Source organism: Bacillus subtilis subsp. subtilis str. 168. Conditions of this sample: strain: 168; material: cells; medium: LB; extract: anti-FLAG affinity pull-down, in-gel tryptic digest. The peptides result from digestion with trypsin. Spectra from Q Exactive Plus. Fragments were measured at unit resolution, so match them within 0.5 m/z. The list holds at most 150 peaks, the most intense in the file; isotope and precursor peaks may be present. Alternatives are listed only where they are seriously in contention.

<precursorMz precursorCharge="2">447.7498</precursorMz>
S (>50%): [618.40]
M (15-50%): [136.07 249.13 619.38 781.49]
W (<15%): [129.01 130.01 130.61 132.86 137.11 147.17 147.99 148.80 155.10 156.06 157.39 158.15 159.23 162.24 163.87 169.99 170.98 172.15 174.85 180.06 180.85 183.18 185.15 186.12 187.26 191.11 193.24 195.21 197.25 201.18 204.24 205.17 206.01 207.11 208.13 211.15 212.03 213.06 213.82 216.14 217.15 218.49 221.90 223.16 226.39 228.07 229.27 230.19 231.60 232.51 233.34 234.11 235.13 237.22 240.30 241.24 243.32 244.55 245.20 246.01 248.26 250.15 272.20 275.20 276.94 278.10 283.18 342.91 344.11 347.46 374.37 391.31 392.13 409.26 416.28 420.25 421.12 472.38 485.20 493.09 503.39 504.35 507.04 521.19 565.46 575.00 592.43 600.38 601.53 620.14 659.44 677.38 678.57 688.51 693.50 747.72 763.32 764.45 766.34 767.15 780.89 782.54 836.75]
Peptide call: LYDEVKK
Confidence in the match: 0.99
Modifications: none | Theoretical neutral mass: 893.4858 Da | Matched intensity: 69% | Backbone bonds with an ion: 5 of 6 | Species: Bacillus subtilis | Measured neutral mass: 893.485 Da | Order not fixed by the main ion series: V5-K6
Labelled peaks: 147.17 y_1+ | 374.37 y_3+ | 503.39 y_4+ | 618.40 y_5+ | 781.49 y_6+ | 391.31 y_6++ | 521.19 b_4+ | 600.38 y_5-H2O+ | 249.13 a_2+ | 136.07 Imm-Y | 601.53 y_5-H2O+ isotope | 619.38 y_5+ isotope | 782.54 y_6+ isotope